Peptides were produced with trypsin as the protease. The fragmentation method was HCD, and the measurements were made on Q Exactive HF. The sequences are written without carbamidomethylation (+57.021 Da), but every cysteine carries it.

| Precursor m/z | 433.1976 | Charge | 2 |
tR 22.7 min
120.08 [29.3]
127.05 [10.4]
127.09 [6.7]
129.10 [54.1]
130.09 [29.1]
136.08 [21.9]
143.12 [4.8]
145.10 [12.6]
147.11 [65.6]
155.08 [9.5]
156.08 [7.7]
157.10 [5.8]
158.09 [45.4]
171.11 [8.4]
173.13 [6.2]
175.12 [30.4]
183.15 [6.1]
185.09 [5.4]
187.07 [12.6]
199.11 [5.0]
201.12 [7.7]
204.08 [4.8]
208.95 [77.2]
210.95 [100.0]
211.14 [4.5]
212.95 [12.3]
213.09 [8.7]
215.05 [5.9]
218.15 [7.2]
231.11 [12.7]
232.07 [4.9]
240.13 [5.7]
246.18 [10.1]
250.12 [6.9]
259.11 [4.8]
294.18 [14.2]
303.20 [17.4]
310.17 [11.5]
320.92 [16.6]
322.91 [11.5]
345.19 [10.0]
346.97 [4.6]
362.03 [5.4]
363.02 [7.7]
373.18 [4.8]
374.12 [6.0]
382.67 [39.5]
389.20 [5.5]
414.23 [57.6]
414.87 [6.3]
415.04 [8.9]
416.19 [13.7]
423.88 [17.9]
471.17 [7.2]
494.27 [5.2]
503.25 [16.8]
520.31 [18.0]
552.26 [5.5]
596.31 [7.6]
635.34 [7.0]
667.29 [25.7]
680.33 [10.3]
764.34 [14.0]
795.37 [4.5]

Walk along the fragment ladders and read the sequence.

The uncharged mass of the precursor at m/z 433.1976 (2+) is 864.381 Da.

Reading the y ions from the C-terminus, with water plus a proton (19.018) as the start:
y1 147.11: +128.09 = K
y2 294.18: +147.07 = F
y4 552.26: +258.08 = maybe E + E
y5 667.29: +115.03 = D
y6 764.34: +97.05 = P
The whole peptide (MH+) lies 101.05 above the last y ion, matching T

These steps get as far as TPD<258.08>FK, leaving the gaps open.

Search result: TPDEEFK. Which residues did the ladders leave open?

Gap 258.08 -> EE (258.085)
Total: 864.387 Da calculated, 864.381 Da from the precursor.

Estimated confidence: very strong
What each peak is: Imm-F (120.08), y1-H2O (129.10), y1-NH3 (130.09), y1 (147.11), a2 (171.11), b2 (199.11), y2 (294.18), int DEE (374.12), y6²⁺ (382.67), int PDEE (471.17), y4 (552.26), y5 (667.29), y6 (764.34)